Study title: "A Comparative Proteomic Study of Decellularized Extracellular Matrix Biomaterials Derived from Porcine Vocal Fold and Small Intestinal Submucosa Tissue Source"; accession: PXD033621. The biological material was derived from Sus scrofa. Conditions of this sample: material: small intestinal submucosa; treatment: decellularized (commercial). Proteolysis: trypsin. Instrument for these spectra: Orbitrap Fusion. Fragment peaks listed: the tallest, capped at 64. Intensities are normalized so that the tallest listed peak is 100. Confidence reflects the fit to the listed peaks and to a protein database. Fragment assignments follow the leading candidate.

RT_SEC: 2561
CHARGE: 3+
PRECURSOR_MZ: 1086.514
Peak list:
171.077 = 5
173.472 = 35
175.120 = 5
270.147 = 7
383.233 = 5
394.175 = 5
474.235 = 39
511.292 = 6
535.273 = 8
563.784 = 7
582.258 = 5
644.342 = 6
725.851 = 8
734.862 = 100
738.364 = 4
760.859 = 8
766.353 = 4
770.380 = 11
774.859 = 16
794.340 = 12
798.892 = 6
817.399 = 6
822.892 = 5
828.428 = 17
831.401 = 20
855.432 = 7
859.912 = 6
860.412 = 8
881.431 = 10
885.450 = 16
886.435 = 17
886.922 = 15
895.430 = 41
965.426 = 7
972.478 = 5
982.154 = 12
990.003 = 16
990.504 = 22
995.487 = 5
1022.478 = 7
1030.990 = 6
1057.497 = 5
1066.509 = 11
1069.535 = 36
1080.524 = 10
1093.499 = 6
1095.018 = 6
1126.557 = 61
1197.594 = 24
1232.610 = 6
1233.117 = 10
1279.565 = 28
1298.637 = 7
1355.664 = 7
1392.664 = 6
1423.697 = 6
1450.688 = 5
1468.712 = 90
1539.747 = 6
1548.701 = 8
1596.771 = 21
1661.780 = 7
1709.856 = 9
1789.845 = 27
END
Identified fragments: 734.862 y16++, 1468.712 y16, 1126.557 y12, 895.430 b20++, 474.235 y4, 1069.535 y11, 1279.565 b14, 1789.845 b20, 1197.594 y13, 990.504 y22++ iso1, 1596.771 y18, 831.401 b18++, 828.428 y8, 774.859 b17++, 885.450 y9, 990.003 y22++, 886.922 b20-NH3++, 794.340 b9, 770.380 y17++, 1066.509 b24++, 1233.117 y27++ iso1, 1080.524 precursor-H2O+++, 1709.856 y19, 1548.701 b17, 725.851 y16-H2O++, 535.273 y11++, 860.412 b19++ iso1, 1355.664 y15, 563.784 y12++, 855.432 y19++, 1661.780 b18, 1022.478 b23-NH3++, 1298.637 y14, 270.147 int. P[Oxidation]GV, 1093.499 b12, 859.912 b19++, 511.292 int. P[Oxidation]GVLGA, 644.342 y6, 1423.697 y31++, 1030.990 b23++, 798.892 y18++, 1392.664 b32++, 1095.018 b25++, 1232.610 y27++, 1539.747 y17, 1057.497 b24-H2O++, 1450.688 y16-H2O, 383.233 int. P[Oxidation]GVL, 822.892 b18-NH3++, 972.478 y10, 171.077 b2, 582.258 b7, 394.175 b5-H2O, 175.120 y1, 766.353 b17-NH3++
Peptide: GP[Oxidation]SGPP[Oxidation]GPDGNKGEP[Oxidation]GVLGAP[Oxidation]GTAGPSGPSGLP[Oxidation]GER
Confidence in the match: 0.60
Could also be: GPSGP[Oxidation]P[Oxidation]GPDGNKGEP[Oxidation]GVLGAP[Oxidation]GTAGPSGPSGLP[Oxidation]GER, 0.10; anything else, 0.30
Localization is not certain.